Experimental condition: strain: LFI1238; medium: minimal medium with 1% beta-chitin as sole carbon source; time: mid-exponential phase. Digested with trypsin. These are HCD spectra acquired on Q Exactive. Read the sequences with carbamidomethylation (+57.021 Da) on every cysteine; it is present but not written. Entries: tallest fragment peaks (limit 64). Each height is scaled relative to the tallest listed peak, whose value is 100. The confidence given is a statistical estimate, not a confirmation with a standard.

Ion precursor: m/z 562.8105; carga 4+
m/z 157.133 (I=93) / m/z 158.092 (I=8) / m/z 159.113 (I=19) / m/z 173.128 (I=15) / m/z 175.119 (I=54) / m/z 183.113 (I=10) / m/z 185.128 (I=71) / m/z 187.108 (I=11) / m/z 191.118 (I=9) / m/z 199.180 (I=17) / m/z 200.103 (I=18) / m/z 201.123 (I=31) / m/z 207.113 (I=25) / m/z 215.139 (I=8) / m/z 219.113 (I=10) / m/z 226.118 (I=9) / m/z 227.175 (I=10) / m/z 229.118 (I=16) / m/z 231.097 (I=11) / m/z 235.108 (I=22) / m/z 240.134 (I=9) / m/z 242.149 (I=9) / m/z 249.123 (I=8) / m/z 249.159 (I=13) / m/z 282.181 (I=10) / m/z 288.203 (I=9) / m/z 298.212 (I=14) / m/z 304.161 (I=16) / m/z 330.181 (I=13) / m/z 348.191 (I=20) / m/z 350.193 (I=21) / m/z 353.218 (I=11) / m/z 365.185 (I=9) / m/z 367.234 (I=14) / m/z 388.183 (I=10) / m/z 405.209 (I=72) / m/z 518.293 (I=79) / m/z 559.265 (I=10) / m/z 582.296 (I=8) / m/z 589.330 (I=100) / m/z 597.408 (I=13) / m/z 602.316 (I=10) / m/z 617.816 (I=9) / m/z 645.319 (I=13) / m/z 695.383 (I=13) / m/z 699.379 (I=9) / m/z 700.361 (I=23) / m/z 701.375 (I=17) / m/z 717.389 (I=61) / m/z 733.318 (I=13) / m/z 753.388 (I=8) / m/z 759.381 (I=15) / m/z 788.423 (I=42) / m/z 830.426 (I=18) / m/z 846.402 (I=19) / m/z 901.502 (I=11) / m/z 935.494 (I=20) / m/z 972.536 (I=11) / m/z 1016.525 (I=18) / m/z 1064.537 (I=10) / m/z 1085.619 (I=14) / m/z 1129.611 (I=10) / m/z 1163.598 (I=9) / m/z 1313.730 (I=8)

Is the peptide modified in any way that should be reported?
No, there is none to report.

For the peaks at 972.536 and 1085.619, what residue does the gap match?
Gap: 113.083 | Match: leucine or isoleucine (L/I) | Residue mass: 113.084

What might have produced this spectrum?
ALISVSDKTGIVEFAQALTER - 0.99

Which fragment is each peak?
* 157.133 = a2
* 158.092 = y1-NH3
* 159.113 = internal SV-CO
* 173.128 = internal IS-CO
* 175.119 = y1
* 183.113 = internal IS-H2O
* 185.128 = b2
* 187.108 = internal SV
* 191.118 = internal FA-CO
* 199.180 = internal LI-CO
* 200.103 = internal AQ
* 201.123 = internal IS
* 215.139 = internal LT
* 219.113 = internal FA
* 227.175 = internal LI
* 229.118 = internal VE
* 231.097 = internal TE
* 298.212 = b3
* 304.161 = y2
* 350.193 = y6-H2O++
* 367.234 = b4-H2O
* 388.183 = y3-NH3
* 405.209 = y3
* 518.293 = y4
* 589.330 = y5
* 699.379 = y6-H2O
* 700.361 = y6-NH3
* 717.389 = y6
* 788.423 = y7
* 935.494 = y8
* 972.536 = b10
* 1064.537 = y9
* 1085.619 = b11
* 1163.598 = y10
* 1313.730 = b13

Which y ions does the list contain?
y1, y2, y3, y4, y5, y6, y7, y8, y9 and y10.